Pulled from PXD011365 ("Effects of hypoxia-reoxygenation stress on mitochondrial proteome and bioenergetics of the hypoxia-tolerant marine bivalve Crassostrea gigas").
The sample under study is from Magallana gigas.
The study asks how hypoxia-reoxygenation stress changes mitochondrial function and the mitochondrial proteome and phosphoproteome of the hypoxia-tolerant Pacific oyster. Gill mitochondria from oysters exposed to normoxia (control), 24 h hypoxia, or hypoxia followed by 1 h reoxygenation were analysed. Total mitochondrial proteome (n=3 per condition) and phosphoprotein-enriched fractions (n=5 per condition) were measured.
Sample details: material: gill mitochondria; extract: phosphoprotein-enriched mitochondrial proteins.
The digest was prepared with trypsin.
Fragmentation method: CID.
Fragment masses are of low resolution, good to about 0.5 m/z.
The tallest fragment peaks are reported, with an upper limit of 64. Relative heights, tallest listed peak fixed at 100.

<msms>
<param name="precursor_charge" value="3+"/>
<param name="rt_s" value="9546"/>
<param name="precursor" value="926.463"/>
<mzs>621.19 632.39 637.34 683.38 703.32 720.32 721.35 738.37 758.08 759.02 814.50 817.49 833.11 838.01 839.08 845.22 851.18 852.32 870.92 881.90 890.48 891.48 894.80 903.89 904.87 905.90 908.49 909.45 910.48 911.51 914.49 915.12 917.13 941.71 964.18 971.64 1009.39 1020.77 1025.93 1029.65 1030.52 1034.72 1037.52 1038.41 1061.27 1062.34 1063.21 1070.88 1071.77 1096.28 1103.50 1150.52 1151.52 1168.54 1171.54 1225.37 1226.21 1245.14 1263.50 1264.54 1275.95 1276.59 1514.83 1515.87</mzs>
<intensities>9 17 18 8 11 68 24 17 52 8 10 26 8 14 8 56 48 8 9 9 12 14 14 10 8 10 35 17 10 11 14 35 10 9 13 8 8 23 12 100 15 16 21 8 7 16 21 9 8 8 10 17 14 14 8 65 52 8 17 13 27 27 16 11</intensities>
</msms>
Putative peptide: (+57.02)-TQGYNVPTANC(+57.02)PGPILWLTSLFDR, probability 65%; other, probability 35%
Peak labels: b5 = 621.19 | y10(2+) or b11(2+) = 632.39 | y5 = 637.34 | b6-17 = 703.32 | b6 = 720.32 | y6 = 738.37 | y13(2+) or b14(2+) = 758.08 | b15(2+) = 814.50 | b7 = 817.49 | y14(2+) = 838.01 | b16(2+) = 870.92 | b17(2+) = 964.18 | b18(2+) or y18-18(2+) = 1020.77 | y18(2+) = 1029.65 | y8 = 1037.52 | y8 iso1 = 1038.41 | b10 = 1103.50 | y9 = 1150.52 | y9 iso1 = 1151.52 | b21(2+) = 1171.54 | b11 = 1263.50 | b11 iso1 = 1264.54 | y13 = 1514.83 | y13 iso1 = 1515.87